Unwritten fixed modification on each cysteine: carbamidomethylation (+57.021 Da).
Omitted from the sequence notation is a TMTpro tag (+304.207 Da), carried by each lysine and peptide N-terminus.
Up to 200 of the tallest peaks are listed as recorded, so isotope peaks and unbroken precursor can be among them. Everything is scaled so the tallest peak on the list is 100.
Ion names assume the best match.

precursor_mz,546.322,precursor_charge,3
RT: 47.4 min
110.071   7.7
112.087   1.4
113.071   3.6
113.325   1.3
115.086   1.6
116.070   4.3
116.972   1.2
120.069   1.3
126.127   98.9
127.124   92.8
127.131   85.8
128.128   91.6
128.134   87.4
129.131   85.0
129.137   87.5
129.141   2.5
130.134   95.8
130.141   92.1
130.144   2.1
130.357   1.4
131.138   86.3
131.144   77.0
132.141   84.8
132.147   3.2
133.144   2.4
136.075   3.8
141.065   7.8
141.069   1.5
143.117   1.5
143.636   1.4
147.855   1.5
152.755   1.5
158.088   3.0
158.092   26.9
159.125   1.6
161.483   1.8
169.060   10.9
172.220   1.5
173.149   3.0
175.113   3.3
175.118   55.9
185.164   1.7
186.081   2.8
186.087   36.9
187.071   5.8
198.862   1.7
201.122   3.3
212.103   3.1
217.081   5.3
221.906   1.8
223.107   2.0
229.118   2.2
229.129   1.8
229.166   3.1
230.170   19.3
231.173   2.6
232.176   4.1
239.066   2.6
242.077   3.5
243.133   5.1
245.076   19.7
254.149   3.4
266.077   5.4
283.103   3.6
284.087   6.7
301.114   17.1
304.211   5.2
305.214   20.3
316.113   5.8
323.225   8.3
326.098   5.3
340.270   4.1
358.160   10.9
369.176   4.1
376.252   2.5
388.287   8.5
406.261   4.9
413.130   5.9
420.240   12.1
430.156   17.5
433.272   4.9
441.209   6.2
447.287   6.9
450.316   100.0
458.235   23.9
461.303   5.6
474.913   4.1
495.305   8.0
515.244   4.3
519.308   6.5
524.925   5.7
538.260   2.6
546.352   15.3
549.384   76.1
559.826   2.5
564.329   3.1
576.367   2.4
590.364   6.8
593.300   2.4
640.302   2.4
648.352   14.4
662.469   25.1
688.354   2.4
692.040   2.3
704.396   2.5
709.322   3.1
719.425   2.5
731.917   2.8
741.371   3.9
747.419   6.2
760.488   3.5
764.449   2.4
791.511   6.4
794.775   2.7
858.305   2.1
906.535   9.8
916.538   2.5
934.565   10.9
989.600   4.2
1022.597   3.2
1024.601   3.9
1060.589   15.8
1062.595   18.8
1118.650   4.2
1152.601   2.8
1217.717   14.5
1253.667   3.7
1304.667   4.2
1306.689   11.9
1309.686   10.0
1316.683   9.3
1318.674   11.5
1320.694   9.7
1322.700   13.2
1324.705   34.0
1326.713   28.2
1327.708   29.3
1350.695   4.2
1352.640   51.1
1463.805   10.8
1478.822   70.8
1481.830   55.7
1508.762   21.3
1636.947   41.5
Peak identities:
m/z 175.118: y1+ +R
m/z 458.235: y4+ +PAD
m/z 989.600: y6+ +VK
m/z 495.305: y6++
m/z 1118.650: y7+ +E
m/z 559.826: y7++
m/z 1217.717: y8+ +V
m/z 420.240: b1+ +D
m/z 519.308: b2+ +V
m/z 648.352: b3+ +E
m/z 747.419: b4+ +V
m/z 590.364: b5++ +K
m/z 731.917: b8++ +PAD
m/z 158.092: y1-NH3+
m/z 441.209: y4-NH3+
m/z 719.425: a4+
m/z 1636.947: precursor+
m/z 112.087: imm R-NH3
m/z 305.214: tag ion
m/z 126.127: reporter
m/z 127.124: reporter
m/z 127.131: reporter
m/z 128.128: reporter
m/z 128.134: reporter
m/z 129.131: reporter
m/z 129.137: reporter
m/z 129.141: reporter
m/z 130.134: reporter
m/z 130.141: reporter
m/z 130.144: reporter
m/z 131.138: reporter
m/z 131.144: reporter
m/z 132.141: reporter
m/z 132.147: reporter
m/z 133.144: reporter
Interpretation: DVEVKPADR
Conf.: firm
Intensity explained: 56%
Backbone bonds with an ion: 6 of 8
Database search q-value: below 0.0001
Observed mass: 1635.944 Da
Order not fixed by the main ion series: P6-D8

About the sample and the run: The sample was prepared from Mus musculus. The sample: material: chondrocytes; extract: total protein (unenriched); fraction: 09. Digestion of the proteins employed trypsin. For these measurements the instrument was Orbitrap Fusion Lumos.